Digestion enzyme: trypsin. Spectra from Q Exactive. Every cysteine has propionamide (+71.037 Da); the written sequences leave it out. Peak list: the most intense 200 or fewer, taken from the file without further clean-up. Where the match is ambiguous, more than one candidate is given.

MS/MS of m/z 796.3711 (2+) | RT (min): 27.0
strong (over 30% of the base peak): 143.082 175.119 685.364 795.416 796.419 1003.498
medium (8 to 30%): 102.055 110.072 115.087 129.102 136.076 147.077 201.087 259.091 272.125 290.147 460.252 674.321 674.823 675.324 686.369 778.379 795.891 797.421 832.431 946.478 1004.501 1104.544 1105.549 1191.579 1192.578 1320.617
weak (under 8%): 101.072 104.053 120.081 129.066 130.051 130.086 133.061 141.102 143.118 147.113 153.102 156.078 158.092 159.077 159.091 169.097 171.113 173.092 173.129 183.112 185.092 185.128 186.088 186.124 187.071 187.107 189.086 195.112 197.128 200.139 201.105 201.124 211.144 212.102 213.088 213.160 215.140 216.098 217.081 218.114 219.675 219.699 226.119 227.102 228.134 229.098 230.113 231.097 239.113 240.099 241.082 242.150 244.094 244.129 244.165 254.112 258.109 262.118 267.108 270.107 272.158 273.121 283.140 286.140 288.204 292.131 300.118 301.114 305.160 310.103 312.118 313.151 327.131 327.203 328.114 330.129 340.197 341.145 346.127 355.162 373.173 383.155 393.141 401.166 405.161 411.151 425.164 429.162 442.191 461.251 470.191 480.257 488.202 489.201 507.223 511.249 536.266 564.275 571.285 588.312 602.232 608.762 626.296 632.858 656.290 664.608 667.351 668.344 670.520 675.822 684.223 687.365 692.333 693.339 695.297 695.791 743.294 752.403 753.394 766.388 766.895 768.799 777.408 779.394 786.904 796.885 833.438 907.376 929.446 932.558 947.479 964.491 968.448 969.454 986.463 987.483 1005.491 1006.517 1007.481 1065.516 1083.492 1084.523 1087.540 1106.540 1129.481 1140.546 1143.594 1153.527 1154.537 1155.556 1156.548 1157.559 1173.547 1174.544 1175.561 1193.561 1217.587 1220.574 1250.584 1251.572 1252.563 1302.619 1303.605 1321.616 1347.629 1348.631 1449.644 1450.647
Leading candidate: AAEESTGNFPQGLDR (confidence 99%)
Mods: none
Precursor error: +0.1 ppm
Intensity explained: 48%
Bond coverage: 12 of 14
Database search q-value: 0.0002
Observed mass: 1590.728 Da
Peak assignments: 175.119: y1 | 290.147: y2 | 460.252: y4 | 588.312: y5 | 685.364: y6 | 832.431: y7 | 946.478: y8 | 1003.498: y9 | 1104.544: y10 | 1191.579: y11 | 1320.617: y12 | 143.082: b2 | 272.125: b3 | 401.166: b4 | 488.202: b5 | 907.376: b9 | 158.092: y1-NH3 | 273.121: y2-NH3 | 571.285: y5-NH3 | 667.351: y6-H2O | 668.344: y6-NH3 | 929.446: y8-NH3 | 986.463: y9-NH3 | 1174.544: y11-NH3 | 1303.605: y12-NH3 | 254.112: b3-H2O | 383.155: b4-H2O | 470.191: b5-H2O | 743.294: b8-NH3 | 115.087: a2 | 244.129: a3 | 373.173: a4 | 143.118: internal-GL-CO | 159.077: internal-TG | 171.113: internal-GL | 173.092: internal-AE-CO | 186.088: internal-QG | 189.086: internal-ST | 201.087: internal-AE | 217.081: internal-ES | 226.119: internal-PQ | 231.097: internal-EE-CO | 241.082: internal-EE-H2O | 259.091: internal-EE | 262.118: internal-NF | 283.140: internal-PQG | 286.140: internal-GLD | 312.118: internal-AEE-H2O | 328.114: internal-EES-H2O | 330.129: internal-AEE | 346.127: internal-EES | 511.249: internal-PQGLD | 101.072: immonium Q | 102.055: immonium E | 120.081: immonium F | 461.251: y4 iso1 | 686.369: y6 iso1 | 833.438: y7 iso1 | 947.479: y8 iso1 | 1004.501: y9 iso1 | 1105.549: y10 iso1 | 1192.578: y11 iso1 | 1321.616: y12 iso1